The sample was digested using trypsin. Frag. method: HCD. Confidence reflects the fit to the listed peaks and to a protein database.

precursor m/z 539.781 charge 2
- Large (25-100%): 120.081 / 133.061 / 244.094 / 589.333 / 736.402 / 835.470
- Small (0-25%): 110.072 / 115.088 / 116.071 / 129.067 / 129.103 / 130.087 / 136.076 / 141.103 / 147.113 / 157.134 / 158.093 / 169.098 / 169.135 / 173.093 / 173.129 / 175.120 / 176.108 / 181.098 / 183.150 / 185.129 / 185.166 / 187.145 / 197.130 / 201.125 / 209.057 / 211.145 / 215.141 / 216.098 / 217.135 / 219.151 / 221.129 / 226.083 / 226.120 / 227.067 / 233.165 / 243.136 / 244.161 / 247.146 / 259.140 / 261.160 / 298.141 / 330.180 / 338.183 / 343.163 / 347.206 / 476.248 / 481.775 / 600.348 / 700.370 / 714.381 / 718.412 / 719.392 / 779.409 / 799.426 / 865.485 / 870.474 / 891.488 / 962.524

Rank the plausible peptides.
DQVFIEATR
Estimated confidence: almost certain
Other contenders: none close

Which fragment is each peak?
  120.081 F immonium
  158.093 y1-NH3
  173.093 internal-AT
  175.120 y1
  215.141 internal-IE-CO
  216.098 a2
  219.151 internal-VF-CO
  226.083 b2-H2O
  227.067 b2-NH3
  233.165 internal-FI-CO
  243.136 internal-IE
  244.094 b2
  247.146 internal-VF
  259.140 y2-NH3
  261.160 internal-FI
  330.180 y3-NH3
  343.163 b3
  347.206 y3
  476.248 y4
  589.333 y5
  736.402 y6
  835.470 y7

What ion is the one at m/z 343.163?
The peak at m/z 343.163 belongs to b3, i.e. the first 3 residues (DQV), charge 1+.

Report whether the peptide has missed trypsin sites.
No, none.

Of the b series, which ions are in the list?
b2 and b3.

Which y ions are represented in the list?
y1, y3, y4, y5, y6 and y7.